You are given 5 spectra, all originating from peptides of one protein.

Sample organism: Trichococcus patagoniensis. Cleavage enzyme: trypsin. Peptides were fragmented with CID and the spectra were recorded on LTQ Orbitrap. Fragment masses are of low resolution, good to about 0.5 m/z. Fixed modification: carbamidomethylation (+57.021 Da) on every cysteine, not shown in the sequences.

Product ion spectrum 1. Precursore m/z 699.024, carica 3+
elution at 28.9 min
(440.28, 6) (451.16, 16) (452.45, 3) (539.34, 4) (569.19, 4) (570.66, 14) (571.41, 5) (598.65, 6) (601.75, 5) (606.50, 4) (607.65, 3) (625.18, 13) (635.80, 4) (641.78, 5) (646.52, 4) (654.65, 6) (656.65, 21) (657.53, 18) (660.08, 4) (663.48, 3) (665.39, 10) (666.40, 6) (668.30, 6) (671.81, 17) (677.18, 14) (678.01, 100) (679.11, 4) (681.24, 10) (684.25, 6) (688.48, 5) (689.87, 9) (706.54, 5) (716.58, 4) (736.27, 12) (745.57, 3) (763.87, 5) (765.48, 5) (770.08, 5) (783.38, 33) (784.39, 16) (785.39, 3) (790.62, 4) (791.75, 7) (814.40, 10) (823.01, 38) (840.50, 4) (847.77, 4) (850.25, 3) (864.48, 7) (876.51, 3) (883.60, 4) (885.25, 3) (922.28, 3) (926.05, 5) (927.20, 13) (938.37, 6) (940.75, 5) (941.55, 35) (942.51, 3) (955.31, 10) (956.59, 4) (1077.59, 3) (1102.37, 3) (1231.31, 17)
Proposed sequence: RALVEVDGDM[Oxidation]EKAVDYLR, almost certain
Annotated peaks:
440.28	b4
451.16	y3
569.19	b5
570.66	y9²⁺
656.65	y11²⁺
665.39	y5
666.40	y5+i
668.30	b6
671.81	b12-NH3²⁺ or b12-H2O²⁺
736.27	y6
763.87	y13²⁺
783.38	b7
784.39	b7+i
823.01	b15²⁺
840.50	b8
864.48	y7
955.31	b9
1102.37	b10
1231.31	b11

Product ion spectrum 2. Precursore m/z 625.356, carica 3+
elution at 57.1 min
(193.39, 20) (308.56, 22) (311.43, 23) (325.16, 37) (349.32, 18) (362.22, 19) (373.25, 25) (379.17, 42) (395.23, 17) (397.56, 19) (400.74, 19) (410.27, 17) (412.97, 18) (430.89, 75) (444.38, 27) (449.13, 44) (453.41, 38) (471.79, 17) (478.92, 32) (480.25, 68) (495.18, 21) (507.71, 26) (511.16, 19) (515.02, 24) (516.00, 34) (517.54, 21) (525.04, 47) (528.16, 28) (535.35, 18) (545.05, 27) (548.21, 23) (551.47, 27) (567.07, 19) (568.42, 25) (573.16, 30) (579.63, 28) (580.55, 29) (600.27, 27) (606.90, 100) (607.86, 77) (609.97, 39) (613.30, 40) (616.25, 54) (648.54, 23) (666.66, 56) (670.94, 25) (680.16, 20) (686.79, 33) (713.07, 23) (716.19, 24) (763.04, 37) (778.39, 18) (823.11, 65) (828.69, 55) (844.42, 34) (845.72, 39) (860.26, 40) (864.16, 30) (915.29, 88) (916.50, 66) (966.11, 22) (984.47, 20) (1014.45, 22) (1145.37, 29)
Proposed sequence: NDKFQNLVADITAIIAK, almost certain
Annotated peaks:
430.89	b7²⁺
444.38	y4
480.25	b8²⁺
507.71	y10²⁺
516.00	b9²⁺
573.16	b10²⁺
616.25	y6
680.16	b12²⁺
716.19	b13²⁺
823.11	y15²⁺
828.69	b15²⁺
844.42	y8
860.26	b7
915.29	y9
1014.45	y10
1145.37	b10

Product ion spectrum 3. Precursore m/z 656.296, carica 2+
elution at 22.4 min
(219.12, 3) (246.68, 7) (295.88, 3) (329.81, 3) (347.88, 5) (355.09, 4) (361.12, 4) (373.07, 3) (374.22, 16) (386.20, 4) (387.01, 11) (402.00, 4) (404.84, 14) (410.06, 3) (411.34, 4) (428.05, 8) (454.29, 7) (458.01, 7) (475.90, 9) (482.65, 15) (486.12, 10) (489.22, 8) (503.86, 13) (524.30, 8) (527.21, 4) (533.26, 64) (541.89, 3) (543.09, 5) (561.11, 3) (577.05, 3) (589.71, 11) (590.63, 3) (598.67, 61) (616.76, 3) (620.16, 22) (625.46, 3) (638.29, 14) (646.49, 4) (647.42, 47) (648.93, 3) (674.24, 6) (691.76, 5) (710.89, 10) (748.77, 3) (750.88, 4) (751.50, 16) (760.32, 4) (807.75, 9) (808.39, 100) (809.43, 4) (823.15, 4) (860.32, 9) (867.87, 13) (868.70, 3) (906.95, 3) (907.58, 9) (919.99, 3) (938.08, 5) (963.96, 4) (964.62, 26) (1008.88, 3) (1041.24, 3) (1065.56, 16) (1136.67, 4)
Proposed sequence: DMTGVGMMDAKR, almost certain
Annotated peaks:
219.12	a2
374.22	y3
387.01	b4-H2O
404.84	y7²⁺ or b4
454.29	y8²⁺
482.65	y9²⁺
486.12	b5-H2O
489.22	y4
533.26	y10²⁺
543.09	b6-H2O
561.11	b6
598.67	y11²⁺
620.16	y5
647.42	p-H2O²⁺
674.24	b7-H2O
751.50	y6
808.39	y7
809.43	y7+i
823.15	b8
907.58	y8
964.62	y9
1065.56	y10

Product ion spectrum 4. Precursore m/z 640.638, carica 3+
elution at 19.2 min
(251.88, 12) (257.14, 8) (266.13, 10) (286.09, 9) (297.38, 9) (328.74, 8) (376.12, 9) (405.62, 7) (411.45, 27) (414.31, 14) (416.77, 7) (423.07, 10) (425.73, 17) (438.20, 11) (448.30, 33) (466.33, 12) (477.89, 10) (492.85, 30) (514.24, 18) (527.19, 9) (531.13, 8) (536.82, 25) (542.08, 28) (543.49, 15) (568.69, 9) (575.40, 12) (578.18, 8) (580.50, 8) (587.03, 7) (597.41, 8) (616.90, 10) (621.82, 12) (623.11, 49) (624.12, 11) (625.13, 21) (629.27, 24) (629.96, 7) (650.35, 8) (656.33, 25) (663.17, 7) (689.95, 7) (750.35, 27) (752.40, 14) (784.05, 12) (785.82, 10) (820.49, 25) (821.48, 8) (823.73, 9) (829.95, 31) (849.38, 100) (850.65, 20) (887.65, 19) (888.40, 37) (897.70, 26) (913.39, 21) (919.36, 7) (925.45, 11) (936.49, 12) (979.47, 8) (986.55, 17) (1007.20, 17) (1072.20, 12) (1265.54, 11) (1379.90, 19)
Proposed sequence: YVSRDEVSAEELEHEK, almost certain
Annotated peaks:
376.12	b6²⁺
492.85	y8²⁺
527.19	y9-H2O²⁺
542.08	y4
568.69	b10²⁺
650.35	y11²⁺
689.95	b12²⁺
750.35	b6
785.82	y13²⁺
820.49	y14-H2O²⁺
849.38	b7
887.65	b15²⁺
913.39	y7
919.36	b8-NH3
936.49	b8
979.47	a9
1265.54	b11

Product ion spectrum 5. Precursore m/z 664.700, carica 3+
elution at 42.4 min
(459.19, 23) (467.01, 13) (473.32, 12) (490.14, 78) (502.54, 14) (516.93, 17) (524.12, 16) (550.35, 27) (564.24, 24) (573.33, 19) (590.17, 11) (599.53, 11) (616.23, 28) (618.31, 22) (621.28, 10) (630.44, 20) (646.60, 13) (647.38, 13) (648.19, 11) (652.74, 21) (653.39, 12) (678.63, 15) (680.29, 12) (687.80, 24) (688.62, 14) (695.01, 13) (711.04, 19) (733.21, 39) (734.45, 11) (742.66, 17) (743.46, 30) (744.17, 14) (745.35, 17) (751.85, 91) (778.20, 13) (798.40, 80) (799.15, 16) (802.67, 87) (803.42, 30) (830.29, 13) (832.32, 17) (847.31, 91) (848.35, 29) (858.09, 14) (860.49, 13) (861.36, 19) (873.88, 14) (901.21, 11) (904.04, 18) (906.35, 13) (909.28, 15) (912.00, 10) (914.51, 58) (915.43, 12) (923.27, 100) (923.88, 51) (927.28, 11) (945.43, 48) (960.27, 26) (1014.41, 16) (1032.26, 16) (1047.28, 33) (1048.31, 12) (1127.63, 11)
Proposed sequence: LNKFLSEISLNDQPFVK, almost certain
Annotated peaks:
473.32	b8²⁺
490.14	y4
516.93	b9²⁺
524.12	y9²⁺
573.33	b10²⁺
616.23	b5
618.31	y5
630.44	b11²⁺
687.80	b12²⁺
733.21	y6
745.35	y13²⁺
751.85	b13²⁺
830.29	y7-NH3
832.32	b7
847.31	y7
848.35	y7+i
873.88	b15²⁺ or y15-H2O²⁺
914.51	b16-H2O²⁺
923.27	b16²⁺
945.43	b8
1014.41	b9-H2O
1047.28	y9
1048.31	y9+i

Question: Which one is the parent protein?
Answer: Elongation factor Ts (tsf, A0A2T5IK99).

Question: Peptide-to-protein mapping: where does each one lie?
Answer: DMTGVGMMDAKR (14-25), RALVEVDGDMEKAVDYLR (25-42), NDKFQNLVADITAIIAK (86-102), YVSRDEVSAEELEHEK (191-206), LNKFLSEISLNDQPFVK (231-247).

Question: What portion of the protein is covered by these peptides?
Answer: 27%, that is 79 of 293 residues.